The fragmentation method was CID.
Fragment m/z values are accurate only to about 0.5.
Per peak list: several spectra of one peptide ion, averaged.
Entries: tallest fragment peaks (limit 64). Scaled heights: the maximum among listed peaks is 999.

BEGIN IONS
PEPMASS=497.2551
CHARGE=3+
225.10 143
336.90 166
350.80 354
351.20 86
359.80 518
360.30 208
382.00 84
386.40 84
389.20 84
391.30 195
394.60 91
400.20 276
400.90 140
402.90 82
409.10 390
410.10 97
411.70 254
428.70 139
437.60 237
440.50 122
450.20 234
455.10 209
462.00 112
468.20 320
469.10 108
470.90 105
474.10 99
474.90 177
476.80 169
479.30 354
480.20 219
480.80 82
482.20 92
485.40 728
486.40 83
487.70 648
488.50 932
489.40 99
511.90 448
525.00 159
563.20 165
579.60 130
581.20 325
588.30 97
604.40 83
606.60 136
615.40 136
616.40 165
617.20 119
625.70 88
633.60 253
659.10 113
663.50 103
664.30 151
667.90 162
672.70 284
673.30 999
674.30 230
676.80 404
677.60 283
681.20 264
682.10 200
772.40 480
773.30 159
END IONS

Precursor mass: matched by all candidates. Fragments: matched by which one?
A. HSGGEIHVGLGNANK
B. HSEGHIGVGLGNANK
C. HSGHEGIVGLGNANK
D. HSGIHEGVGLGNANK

A, namely HSGGEIHVGLGNANK.

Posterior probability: 99%
Peaks accounted for:
- 225.10: b2
- 350.80: b7-18(2+)
- 359.80: b7(2+)
- 409.10: b8(2+)
- 437.60: b9(2+)
- 468.20: b5
- 469.10: b5 iso1
- 485.40: b10-18(2+) or y5-18
- 511.90: y10(2+)
- 563.20: b6-18
- 581.20: b6
- 615.40: b13(2+)
- 616.40: y6
- 633.60: y13(2+)
- 673.30: y7
- 674.30: y7 iso1
- 676.80: y14(2+)
- 772.40: y8
- 773.30: y8 iso1